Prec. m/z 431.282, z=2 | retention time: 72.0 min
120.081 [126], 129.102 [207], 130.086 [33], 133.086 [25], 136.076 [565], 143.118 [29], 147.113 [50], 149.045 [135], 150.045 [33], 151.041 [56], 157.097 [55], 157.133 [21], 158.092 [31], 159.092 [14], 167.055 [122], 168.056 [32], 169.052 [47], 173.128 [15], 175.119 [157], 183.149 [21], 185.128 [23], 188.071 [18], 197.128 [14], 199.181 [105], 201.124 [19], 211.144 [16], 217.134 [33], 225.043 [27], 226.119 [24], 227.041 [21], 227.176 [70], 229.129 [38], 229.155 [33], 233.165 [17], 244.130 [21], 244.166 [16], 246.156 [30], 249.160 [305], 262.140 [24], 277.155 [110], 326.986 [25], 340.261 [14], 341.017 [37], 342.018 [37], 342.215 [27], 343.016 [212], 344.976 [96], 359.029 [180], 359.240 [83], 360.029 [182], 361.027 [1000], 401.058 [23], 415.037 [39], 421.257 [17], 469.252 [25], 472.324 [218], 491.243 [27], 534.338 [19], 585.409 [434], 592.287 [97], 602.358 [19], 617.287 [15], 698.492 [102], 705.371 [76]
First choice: YLILLAR
Conf.: 99%
Molecular formula: C42H72N10O9 | Share of listed intensity explained: 37% | Backbone bonds with an ion: 6 of 6 | Neutral mass: 860.549 Da | Order not shown by the fragments: none
Ion assignments:
120.081 [126] "unknown", 129.102 [207] "unknown", 130.086 [33] "unknown", 133.086 [25] "unknown", 136.076 [565] "imm(Y)", 143.118 [29] "unknown", 147.113 [50] "unknown", 149.045 [135] "unknown", 150.045 [33] "unknown", 151.041 [56] "unknown", 157.097 [55] "unknown", 157.133 [21] "unknown", 158.092 [31] "y1-17", 159.092 [14] "unknown", 167.055 [122] "unknown", 168.056 [32] "unknown", 169.052 [47] "unknown", 173.128 [15] "unknown", 175.119 [157] "y1", 183.149 [21] "unknown", 185.128 [23] "unknown", 188.071 [18] "unknown", 197.128 [14] "unknown", 199.181 [105] "unknown", 201.124 [19] "unknown", 211.144 [16] "unknown", 217.134 [33] "unknown", 225.043 [27] "unknown", 226.119 [24] "unknown", 227.041 [21] "unknown", 227.176 [70] "unknown", 229.129 [38] "y2-17", 229.155 [33] "unknown", 233.165 [17] "unknown", 244.130 [21] "unknown", 244.166 [16] "unknown", 246.156 [30] "y2", 249.160 [305] "a2", 262.140 [24] "unknown", 277.155 [110] "b2", 326.986 [25] "unknown", 340.261 [14] "internal LIL", 341.017 [37] "unknown", 342.018 [37] "unknown", 342.215 [27] "y3-17", 343.016 [212] "unknown", 344.976 [96] "unknown", 359.029 [180] "unknown", 359.240 [83] "y3", 360.029 [182] "unknown", 361.027 [1000] "unknown", 401.058 [23] "unknown", 415.037 [39] "unknown", 421.257 [17] "unknown", 469.252 [25] "unknown", 472.324 [218] "y4", 491.243 [27] "unknown", 534.338 [19] "unknown", 585.409 [434] "y5", 592.287 [97] "unknown", 602.358 [19] "unknown", 617.287 [15] "unknown", 698.492 [102] "y6", 705.371 [76] "unknown"

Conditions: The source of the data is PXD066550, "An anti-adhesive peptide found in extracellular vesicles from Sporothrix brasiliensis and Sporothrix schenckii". The analysed material came from Sporothrix sp. Extracellular vesicles were isolated from two sporotrichosis agents, Sporothrix brasiliensis and Sporothrix schenckii, grown on solid medium, and their protein cargo was characterised by label-free proteomics to find shared and species-specific components. Three biological replicates per species were run, mostly in technical duplicate. Digestion protease: trypsin. Run on Orbitrap Exploris 480, fragmented with HCD.